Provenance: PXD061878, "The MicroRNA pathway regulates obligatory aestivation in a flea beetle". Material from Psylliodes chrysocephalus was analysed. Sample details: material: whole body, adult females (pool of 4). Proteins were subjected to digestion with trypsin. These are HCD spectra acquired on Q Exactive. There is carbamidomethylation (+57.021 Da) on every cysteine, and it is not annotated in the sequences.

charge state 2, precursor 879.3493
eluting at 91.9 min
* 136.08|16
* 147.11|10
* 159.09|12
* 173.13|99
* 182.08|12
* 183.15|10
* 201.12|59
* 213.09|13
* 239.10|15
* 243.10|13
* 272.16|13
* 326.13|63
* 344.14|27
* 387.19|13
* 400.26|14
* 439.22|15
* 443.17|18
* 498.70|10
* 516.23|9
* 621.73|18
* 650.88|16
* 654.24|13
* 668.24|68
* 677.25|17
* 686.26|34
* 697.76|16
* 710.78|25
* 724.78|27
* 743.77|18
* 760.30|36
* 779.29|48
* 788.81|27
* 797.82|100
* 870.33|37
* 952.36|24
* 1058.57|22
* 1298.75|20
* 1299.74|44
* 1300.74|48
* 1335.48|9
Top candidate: SLADEMDSTFAELAGY + a calcium ion in place of two protons (+37.947 Da) (site open) (prob. 0.40)
Neutral mass: 1756.684 Da
Peak labels: 173.13 (a2) | 201.12 (b2) | 870.33 (p-H2O++) | 136.08 (Imm-Y) | 239.10 (y2) | 387.19 (b4) | 272.16 (b3) | 182.08 (y1) | 1335.48 (b12) | 516.23 (b5)